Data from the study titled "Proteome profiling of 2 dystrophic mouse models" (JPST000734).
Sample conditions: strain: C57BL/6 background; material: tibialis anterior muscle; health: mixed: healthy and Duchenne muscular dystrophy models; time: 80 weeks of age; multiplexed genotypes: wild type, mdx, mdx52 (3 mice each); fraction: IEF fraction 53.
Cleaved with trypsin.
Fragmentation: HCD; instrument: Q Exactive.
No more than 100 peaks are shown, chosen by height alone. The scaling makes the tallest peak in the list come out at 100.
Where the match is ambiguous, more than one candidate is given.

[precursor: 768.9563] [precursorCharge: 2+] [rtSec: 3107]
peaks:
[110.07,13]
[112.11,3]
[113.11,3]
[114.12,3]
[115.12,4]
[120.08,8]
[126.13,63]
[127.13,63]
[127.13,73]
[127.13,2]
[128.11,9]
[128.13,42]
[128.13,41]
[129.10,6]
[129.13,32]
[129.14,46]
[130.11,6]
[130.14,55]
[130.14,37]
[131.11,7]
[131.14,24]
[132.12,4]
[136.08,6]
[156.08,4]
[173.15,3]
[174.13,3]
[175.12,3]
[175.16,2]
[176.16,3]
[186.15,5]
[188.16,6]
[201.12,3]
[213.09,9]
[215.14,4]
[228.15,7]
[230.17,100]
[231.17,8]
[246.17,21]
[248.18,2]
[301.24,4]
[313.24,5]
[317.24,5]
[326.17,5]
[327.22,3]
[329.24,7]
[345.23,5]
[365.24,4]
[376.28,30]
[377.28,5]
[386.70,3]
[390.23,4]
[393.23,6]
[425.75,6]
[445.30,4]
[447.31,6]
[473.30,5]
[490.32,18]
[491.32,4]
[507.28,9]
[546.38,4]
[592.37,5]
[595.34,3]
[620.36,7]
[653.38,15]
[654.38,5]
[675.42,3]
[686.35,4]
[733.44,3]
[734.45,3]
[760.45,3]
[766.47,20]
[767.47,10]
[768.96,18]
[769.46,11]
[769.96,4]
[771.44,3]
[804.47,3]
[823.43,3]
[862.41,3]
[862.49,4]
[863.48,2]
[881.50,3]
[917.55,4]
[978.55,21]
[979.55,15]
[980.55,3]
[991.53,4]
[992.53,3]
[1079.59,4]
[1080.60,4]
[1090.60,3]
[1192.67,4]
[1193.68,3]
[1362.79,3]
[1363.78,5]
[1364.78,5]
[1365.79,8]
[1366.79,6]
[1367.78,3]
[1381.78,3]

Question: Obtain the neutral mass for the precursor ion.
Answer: Evaluating 2 × (m/z − 1.00728) gives 1535.898 Da.

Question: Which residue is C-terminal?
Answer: Lysine (K)

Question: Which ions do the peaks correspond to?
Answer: 126.13 is tag reporter | 127.13 is tag reporter | 127.13 is tag reporter | 127.13 is tag reporter | 128.13 is tag reporter | 128.13 is tag reporter | 129.13 is tag reporter | 129.14 is tag reporter | 130.14 is tag reporter | 130.14 is tag reporter | 131.14 is tag reporter | 136.08 is Imm-Y | 230.17 is intact tag | 231.17 is intact tag M+1 | 365.24 is a1 | 376.28 is y1 | 377.28 is y1 M+1 | 393.23 is b1 | 447.31 is y2 | 507.28 is b2 | 546.38 is y3 | 592.37 is a3 | 620.36 is b3 | 675.42 is y4 | 733.44 is b4 | 734.45 is b4 M+1 | 760.45 is precursor-17^2+ | 768.96 is precursor^2+ | 769.46 is precursor^2+ M+1 | 769.96 is precursor^2+ M+2 | 804.47 is y5 | 862.49 is b5 | 917.55 is y6 | 991.53 is b6 | 992.53 is b6 M+1 | 1090.60 is b7

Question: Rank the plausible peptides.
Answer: (+229.16)-YNILEEVAK(+229.16)
Probability correct: 0.99
Not ruled out: none in contention

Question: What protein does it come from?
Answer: Nitric oxide synthase 1 (Nos1, Q9Z0J4), residues 604 to 612.

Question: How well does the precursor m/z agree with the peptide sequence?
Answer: Theoretical m/z 768.9555; mass error +1.0 ppm.